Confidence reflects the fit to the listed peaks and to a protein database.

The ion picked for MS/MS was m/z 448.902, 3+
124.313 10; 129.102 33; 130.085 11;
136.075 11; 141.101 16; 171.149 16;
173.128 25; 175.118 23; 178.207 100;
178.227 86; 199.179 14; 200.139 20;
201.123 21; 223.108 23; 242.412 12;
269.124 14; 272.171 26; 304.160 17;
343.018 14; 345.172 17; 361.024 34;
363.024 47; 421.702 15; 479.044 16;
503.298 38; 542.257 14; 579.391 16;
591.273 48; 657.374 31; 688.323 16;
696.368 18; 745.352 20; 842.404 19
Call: K(+114.04)FLPGPGTEER
Estimated confidence: confident
Could also be: none found
Modified residues: a diglycine remnant of ubiquitin on K1 | Chemical formula: C59H93N17O19 | Monoisotopic mass: 1343.6834 Da | Backbone bonds with an ion: 6 of 10 | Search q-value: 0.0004 | Order not shown by the fragments: K1-L3, G7-E9
Ion assignments: 591.27 [y5], 503.30 [b3], 657.37 [b5], 175.12 [y1], 745.35 [y7], 842.40 [y8], 304.16 [y2], 688.32 [y6], 421.70 [y8 2+]

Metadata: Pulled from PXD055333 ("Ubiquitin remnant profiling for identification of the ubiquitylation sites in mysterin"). Sample organism: Homo sapiens. The digest was prepared with trypsin. Note that the data were acquired on Orbitrap Fusion Lumos with HCD fragmentation.